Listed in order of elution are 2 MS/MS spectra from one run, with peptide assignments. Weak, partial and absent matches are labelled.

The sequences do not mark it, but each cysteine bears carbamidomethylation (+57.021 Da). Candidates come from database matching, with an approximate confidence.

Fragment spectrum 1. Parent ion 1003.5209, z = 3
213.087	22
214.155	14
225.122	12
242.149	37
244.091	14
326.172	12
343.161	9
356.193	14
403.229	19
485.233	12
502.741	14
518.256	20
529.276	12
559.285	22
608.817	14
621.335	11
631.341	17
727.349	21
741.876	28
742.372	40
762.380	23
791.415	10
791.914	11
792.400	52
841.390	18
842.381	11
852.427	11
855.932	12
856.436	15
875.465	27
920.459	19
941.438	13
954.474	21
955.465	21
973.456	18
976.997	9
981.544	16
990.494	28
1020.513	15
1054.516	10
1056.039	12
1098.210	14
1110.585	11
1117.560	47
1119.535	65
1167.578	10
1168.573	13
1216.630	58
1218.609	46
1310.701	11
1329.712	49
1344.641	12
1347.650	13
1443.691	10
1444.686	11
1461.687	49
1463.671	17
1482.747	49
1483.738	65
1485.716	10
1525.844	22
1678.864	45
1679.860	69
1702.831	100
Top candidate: HIADLAGNPDLVLPVPAFNVIN(deam)GGSHAGNK
Reliability: 0.55
Competing matches: HIADLAGNPDLVLPVPAFN(deam)VINGGSHAGNK [0.20]; HIADLAGNPDLVLPVPAFNVINGGSHAGNK selected as M+1 [0.10]; none of these [0.15]
Observed mass: 3007.541 Da
Interpreted peaks for the leading candidate:
727.349  y8
842.381  y9 +N(deam)
955.465  y10 +I
1054.516  y11 +V
1168.573  y12 +N
1483.738  y15 +PAF
742.372  y15++
791.914  y16++ +V
1679.860  y17 +P
621.335  b6
792.400  b8 +GN
502.741  b10++ +PD
1117.560  b11 +L
559.285  b11++
1216.630  b12 +V
608.817  b12++
1329.712  b13 +L
1525.844  b15 +PV
1310.701  b26++
242.149  internal LAG
326.172  internal PDL
343.161  internal IN(deam)GG
356.193  internal LAGN
529.276  internal PAFNV

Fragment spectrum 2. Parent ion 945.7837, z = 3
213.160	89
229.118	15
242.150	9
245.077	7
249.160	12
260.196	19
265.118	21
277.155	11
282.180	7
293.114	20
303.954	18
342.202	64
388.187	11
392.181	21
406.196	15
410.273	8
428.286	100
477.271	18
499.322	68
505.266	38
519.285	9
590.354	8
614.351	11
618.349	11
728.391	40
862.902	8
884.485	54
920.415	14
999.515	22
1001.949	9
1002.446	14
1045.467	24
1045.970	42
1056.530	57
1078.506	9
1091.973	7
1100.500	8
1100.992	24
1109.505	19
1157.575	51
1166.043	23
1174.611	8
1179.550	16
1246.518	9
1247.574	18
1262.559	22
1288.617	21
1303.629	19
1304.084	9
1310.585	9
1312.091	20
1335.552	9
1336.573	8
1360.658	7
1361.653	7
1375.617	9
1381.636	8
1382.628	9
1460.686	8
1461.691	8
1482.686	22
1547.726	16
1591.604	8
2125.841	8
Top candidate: IVEYLQSYDEITAMTGDGVNDAPALK plus a sodium ion in place of a proton (+21.982 Da), site not determined
Reliability: 0.90
Competing matches: none in contention
Observed mass: 2834.329 Da
Interpreted peaks:
260.196  y2 +LK
428.286  y4 +PA
499.322  y5 +A
614.351  y6 +D
728.391  y7 +N
884.485  y9 +GV
999.515  y10 +D
1056.530  y11 +G
1157.575  y12 +T
1288.617  y13 +M
1460.686  y15 +TA
862.902  y17++ +E(na)I
920.415  y18++ +D
1001.949  y19++ +Y
1045.467  y20++ +S
1109.505  y21++ +Q
1166.043  y22++ +L
1247.574  y23++ +Y
1312.091  y24++ +E
213.160  b2 +IV
342.202  b3 +E
505.266  b4 +Y
618.349  b5 +L
1262.559  b10
1375.617  b11 +I
1547.726  b13 +TA
410.273  y4-H2O
1100.500  y21-H2O++
1100.992  y21-NH3++
477.271  a4
590.354  a5
229.118  internal VE
242.150  internal LQ
249.160  internal YL-CO
265.118  internal EY-CO
277.155  internal YL
282.180  internal PAL
293.114  internal EY
388.187  internal EYL-H2O
392.181  internal VEY
406.196  internal EYL
1002.446  y19++ 13C
1045.970  y20++ 13C
1461.691  y15 13C

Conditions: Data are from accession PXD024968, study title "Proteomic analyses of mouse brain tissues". In terms of species, the sample is from Mus musculus. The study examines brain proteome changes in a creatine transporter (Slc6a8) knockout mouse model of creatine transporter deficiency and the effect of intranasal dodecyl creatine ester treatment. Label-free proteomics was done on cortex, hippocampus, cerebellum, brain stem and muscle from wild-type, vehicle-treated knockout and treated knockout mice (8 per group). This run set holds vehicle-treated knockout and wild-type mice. Cleaved with trypsin. Instrument and fragmentation method: Q Exactive HF, HCD.